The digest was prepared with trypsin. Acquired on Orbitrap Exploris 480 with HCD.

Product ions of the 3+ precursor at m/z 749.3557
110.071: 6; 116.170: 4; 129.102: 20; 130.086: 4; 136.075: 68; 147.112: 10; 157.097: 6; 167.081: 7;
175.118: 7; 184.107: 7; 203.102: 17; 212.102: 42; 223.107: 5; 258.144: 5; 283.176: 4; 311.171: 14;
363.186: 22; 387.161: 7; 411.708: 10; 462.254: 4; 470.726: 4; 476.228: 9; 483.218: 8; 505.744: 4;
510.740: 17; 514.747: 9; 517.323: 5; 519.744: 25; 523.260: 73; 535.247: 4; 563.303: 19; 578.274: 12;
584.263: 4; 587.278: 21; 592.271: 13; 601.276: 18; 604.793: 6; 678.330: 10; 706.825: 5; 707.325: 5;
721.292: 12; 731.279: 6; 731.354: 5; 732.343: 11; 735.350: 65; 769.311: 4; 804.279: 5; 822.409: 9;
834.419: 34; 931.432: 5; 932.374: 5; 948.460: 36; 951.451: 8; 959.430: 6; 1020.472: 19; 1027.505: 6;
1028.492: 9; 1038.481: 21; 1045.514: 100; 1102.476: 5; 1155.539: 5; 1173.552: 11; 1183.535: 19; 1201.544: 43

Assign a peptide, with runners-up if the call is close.
VGIKHGDDESYPNVGDTVSEK
Assignment confidence: 99%
Next best: n/a

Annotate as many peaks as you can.
110.071 imm H, 129.102 a2, 130.086 y1-NH3, 136.075 imm Y, 147.112 y1, 157.097 b2, 184.107 PN-CO internal, 212.102 PN internal, 258.144 y2-H2O, 311.171 PNV internal, 363.186 y3, 411.708 b8(2+), 462.254 y4, 476.228 b9(2+), 483.218 PNVGD internal, 510.740 b10-H2O(2+), 514.747 y10-NH3(2+), 517.323 b5-H2O, 519.744 b10(2+), 523.260 y10(2+), 563.303 y5, 584.263 PNVGDT internal, 592.271 b11-H2O(2+), 601.276 b11(2+), 604.793 y11(2+), 678.330 y6, 706.825 b13(2+), 707.325 b13(2+) isotope, 735.350 y7, 822.409 b8, 834.419 y8, 931.432 y9-NH3, 948.460 y9, 951.451 b9, 1020.472 b10-H2O, 1027.505 y10-H2O, 1028.492 y10-NH3, 1038.481 b10, 1045.514 y10, 1173.552 a11, 1183.535 b11-H2O, 1201.544 b11